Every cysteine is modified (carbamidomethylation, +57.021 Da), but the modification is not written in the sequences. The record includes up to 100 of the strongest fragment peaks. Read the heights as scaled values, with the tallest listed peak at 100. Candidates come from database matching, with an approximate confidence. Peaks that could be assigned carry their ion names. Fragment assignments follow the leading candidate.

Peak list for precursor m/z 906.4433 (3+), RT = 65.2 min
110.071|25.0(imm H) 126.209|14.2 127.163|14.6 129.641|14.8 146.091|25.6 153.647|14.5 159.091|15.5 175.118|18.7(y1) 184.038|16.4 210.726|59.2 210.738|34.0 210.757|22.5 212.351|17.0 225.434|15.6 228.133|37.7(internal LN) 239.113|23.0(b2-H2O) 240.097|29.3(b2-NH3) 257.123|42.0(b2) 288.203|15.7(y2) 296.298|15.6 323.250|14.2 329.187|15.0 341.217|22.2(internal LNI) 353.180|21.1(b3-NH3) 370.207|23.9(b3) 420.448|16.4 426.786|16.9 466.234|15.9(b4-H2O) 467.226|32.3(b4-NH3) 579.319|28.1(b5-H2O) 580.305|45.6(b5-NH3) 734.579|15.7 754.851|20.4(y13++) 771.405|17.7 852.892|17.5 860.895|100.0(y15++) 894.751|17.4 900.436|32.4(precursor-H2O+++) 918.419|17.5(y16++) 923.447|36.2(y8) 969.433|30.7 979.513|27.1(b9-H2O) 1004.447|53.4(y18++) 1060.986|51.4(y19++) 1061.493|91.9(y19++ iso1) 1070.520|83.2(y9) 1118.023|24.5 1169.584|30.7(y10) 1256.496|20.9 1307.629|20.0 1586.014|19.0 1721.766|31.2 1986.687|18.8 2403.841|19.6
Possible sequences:
1) QQLNIIATDPDSDHVFTSGFNELR (very high, 99%)
Theoretical neutral mass: 2716.3093 Da | Error: -0.4 ppm | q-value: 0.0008 | Precursor neutral mass: 2716.308 Da

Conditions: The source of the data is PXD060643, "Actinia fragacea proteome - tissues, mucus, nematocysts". The sample comes from Actinia fragacea. Experimental condition: extract: SDT buffer protein extract, trypsin digest. Proteolysis: trypsin. Acquired on Q Exactive HF.